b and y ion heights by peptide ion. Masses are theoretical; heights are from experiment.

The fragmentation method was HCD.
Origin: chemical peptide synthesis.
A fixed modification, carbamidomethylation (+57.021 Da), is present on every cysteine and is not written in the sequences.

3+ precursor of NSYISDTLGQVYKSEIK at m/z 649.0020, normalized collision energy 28
147.113/8 = y1;202.082/20 = b2;260.197/14 = y2;365.146/30 = b3;476.271/4 = y4;478.230/3 = b4
526.293/4 = y9++;582.835/4 = y10++;604.366/4 = y5;633.359/12 = y11++;690.872/13 = y12++;734.388/100 = y13++
767.430/8 = y6;790.930/74 = y14++;866.498/6 = y7;872.462/52 = y15++;915.978/8 = y16++;994.557/3 = y8
1051.578/15 = y9;1164.662/3 = y10

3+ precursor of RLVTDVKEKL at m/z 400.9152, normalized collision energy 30
132.102/8 = y1;259.171/5 = y4++;260.197/9 = y2;270.192/11 = b2;293.171/2 = b5++;308.705/49 = y5++
366.219/2 = y6++;369.261/17 = b3;389.239/14 = y3;470.309/6 = b4;471.274/11 = b8++;517.334/27 = y4
535.322/7 = b9++;585.336/100 = b5;616.403/2 = y5;684.404/7 = b6;731.430/4 = y6;812.499/6 = b7
941.541/3 = b8

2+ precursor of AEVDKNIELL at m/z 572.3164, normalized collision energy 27
132.102/28 = y1;201.087/40 = b2;245.186/42 = y2;300.155/5 = b3;374.229/2 = y3;415.182/3 = b4
450.227/18 = b8++;472.277/3 = y8++;506.769/6 = b9++;543.277/4 = b5;657.320/9 = b6;729.451/3 = y6
770.404/20 = b7;844.477/15 = y7;899.447/100 = b8;943.546/33 = y8;1012.531/29 = b9

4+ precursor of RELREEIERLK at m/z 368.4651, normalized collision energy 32
147.113/37 = y1;260.197/14 = y2;278.172/30 = b4++;286.151/46 = b2;329.716/4 = y5++;342.693/47 = b5++
395.903/6 = y9+++;399.235/22 = b3;404.555/61 = b9+++;407.214/100 = b6++;416.298/6 = y3;442.249/11 = b10+++
458.759/4 = y7++;463.756/19 = b7++;545.341/31 = y4;593.351/4 = y9++;657.872/5 = y10++;658.425/9 = y5

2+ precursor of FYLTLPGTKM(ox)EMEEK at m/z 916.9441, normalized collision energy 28
147.113/4 = y1;276.155/8 = y2;311.139/31 = b2;405.198/4 = y3;424.223/12 = b3;525.271/25 = b4
536.238/4 = y4;598.270/21 = y10++;638.355/8 = b5;654.812/6 = y11++;705.336/10 = y12++;761.878/17 = y13++
812.316/4 = y6;843.410/4 = y14++;843.891/4 = b14++;1098.481/6 = y9;1195.533/100 = y10;1308.617/10 = y11
1409.665/6 = y12;1522.749/2 = y13

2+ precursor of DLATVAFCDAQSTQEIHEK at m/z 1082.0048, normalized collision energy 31
147.113/6 = y1;229.118/75 = b2;276.155/9 = y2;300.155/55 = b3;401.203/86 = b4;413.214/80 = y3
500.271/11 = b5;526.298/40 = y4;571.309/32 = b6;655.341/35 = y5;783.400/15 = y6;796.854/18 = y13++
832.373/32 = y14++;881.907/14 = y15++;971.479/68 = y8;1099.538/31 = y9;1170.575/57 = y10;1285.602/62 = y11
1445.633/100 = y12;1592.701/91 = y13;1663.738/92 = y14